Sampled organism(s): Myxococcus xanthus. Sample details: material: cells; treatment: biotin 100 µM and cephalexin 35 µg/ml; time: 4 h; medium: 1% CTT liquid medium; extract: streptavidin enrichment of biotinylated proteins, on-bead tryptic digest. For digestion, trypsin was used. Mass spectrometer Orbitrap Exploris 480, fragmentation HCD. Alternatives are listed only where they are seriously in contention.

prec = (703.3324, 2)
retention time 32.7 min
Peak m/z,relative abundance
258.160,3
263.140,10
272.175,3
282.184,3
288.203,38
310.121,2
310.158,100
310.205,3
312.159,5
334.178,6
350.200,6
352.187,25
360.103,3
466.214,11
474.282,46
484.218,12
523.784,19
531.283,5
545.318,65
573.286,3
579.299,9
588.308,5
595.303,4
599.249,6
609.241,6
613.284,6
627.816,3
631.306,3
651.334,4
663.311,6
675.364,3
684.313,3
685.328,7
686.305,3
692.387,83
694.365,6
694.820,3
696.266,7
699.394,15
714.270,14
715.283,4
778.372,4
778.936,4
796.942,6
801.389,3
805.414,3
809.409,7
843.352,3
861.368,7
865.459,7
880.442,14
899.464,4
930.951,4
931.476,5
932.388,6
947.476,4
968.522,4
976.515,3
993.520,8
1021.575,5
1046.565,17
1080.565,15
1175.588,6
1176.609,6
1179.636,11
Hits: {"DDEK[+226.0776]FAWLR": 0.90}
PTMs: biotinylation on K4
Elemental formula: C64H92N16O18S
Theoretical neutral mass: 1404.6496 Da
Mass error: +0.4 ppm
Explained intensity: 49%
Backbone bonds with an ion: 6 of 8
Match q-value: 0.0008
Precursor neutral mass: 1404.650 Da
What each peak is: 288.203 (y2) | 474.282 (y3) | 545.318 (y4) | 692.387 (y5) | 1046.565 (y6) | 523.784 (y6^2) | 588.308 (y7^2) | 360.103 (b3) | 714.270 (b4) | 932.388 (b6) | 675.364 (y5-NH3) | 579.299 (y7-H2O^2) | 696.266 (b4-H2O) | 694.820 (p-NH3^2) | 466.214 (int(EK[+226.0776]-H2O)) | 484.218 (int(EK[+226.0776])) | 573.286 (int(K[+226.0776]FA)) | 599.249 (int(DEK[+226.0776]))